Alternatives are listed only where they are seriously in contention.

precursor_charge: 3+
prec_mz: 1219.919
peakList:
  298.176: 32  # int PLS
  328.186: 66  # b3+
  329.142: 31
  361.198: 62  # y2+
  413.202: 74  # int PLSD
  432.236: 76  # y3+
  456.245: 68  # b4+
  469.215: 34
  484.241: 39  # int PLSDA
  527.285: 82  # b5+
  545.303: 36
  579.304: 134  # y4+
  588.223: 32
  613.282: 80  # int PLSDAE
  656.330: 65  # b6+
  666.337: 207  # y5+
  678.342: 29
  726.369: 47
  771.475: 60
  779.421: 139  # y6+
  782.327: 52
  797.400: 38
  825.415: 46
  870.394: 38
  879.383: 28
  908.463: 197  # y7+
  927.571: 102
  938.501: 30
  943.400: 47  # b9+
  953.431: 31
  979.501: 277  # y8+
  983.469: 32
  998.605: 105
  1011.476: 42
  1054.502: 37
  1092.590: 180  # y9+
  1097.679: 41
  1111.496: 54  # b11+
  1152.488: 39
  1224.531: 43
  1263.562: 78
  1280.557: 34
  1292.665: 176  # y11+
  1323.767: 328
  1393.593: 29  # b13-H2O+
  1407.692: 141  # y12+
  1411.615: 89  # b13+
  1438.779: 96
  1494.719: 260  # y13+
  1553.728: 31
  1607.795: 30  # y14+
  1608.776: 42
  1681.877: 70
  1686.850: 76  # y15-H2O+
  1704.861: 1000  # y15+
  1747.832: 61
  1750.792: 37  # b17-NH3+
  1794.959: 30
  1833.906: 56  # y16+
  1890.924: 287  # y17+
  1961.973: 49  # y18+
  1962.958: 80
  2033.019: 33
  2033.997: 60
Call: DVLQAEGDDPANWTLAAGEPLSDAELAELSFAWR - almost certain
Formula: C162H241N41O56 | Intensity explained: 68% | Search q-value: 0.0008 | Source protein: Bifunctional purine biosynthesis protein PurH (purH, A0ABY3Z526) | Position in protein: 389-422 | Organism: Streptomyces rimosus

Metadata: Derived from Streptomyces rimosus subsp. rimosus. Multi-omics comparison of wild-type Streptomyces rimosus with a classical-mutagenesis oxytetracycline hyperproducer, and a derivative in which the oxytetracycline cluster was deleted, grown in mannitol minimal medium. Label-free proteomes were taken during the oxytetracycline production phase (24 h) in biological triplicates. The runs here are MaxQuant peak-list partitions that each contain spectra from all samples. Sample details: material: cells. Protease: trypsin. MS/MS acquired on Q Exactive HF. Fragment peaks have been charge-reduced to 1+ wherever their charge could be determined.